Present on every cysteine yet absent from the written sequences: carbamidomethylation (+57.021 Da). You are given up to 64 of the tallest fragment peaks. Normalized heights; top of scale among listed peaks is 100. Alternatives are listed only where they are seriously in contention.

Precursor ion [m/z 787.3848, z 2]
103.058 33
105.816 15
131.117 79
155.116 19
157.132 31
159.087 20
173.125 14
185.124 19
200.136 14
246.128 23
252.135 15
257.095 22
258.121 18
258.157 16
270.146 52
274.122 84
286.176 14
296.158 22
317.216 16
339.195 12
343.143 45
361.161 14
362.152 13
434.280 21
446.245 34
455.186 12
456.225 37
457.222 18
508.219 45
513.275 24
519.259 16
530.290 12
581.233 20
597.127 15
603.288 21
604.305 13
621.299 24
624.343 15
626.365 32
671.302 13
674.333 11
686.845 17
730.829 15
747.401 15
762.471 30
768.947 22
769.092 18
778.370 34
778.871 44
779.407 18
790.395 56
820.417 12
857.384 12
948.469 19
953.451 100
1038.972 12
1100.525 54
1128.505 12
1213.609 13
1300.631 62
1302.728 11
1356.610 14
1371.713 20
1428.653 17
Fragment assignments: {"y3 +VAK": 317.216, "y7": 790.395, "y8 +Y": 953.451, "y9 +F": 1100.525, "y10 +L": 1213.609, "y11 +S": 1300.631, "y12^2 +C": 730.829, "b2 +LC": 274.122, "b3 +S": 361.161, "b5 +LF": 621.299, "b9": 1128.505, "b11 +EV": 1356.610, "b3-H2O": 343.143, "b4-H2O": 456.225, "b5-H2O": 603.288, "a2": 246.128, "parent-H2O^2": 778.370, "parent-NH3^2": 778.871, "internal CSLF": 508.219}
ID: LCSLFYTNEEVAK 99%
Mods: only the fixed ones
Elemental formula: C70H108N16O23S
Calculated monoisotopic mass: 1572.7494 Da
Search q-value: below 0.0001
Protein: Matrin-3 (MATR3, P43243)
Organism: Homo sapiens
Neutral mass: 1572.755 Da

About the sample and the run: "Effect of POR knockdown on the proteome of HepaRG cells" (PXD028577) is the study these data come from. Organism(s): Homo sapiens. The proteins had been digested by trypsin. The instrument was 6550 iFunnel Q-TOF LC/MS.